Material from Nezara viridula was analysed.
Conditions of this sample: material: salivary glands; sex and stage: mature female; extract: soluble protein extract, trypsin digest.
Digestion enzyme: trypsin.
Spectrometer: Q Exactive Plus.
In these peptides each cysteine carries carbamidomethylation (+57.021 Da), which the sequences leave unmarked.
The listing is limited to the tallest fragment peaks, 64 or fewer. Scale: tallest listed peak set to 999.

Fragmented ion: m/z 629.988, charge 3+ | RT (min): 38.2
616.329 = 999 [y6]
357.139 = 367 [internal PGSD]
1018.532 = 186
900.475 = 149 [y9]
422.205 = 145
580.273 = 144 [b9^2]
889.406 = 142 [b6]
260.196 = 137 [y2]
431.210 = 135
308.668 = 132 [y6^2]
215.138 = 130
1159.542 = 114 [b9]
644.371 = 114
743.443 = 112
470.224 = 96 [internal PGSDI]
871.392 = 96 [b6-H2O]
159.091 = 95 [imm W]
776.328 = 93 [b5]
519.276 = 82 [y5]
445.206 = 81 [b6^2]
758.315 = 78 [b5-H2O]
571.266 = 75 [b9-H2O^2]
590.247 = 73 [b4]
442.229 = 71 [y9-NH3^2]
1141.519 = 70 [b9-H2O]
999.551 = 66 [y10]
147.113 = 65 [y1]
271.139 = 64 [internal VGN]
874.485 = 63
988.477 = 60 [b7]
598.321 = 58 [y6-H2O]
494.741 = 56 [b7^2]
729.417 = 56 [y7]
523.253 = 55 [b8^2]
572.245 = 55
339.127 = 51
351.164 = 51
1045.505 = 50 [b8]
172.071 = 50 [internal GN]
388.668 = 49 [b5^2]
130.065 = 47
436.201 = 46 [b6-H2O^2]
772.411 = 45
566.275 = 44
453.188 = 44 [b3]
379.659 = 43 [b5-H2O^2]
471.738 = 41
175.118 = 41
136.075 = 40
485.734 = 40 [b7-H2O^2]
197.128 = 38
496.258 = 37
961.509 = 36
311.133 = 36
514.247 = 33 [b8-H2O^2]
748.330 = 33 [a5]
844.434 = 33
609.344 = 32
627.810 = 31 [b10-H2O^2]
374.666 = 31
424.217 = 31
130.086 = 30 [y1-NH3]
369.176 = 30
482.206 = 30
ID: EWHHWLVGNIPGSDIK [very strong, 99%]
Modified residues: none | Explained intensity: 71% | Cleavages seen: 11 of 15 | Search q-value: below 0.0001 | Protein's organism: Nezara viridula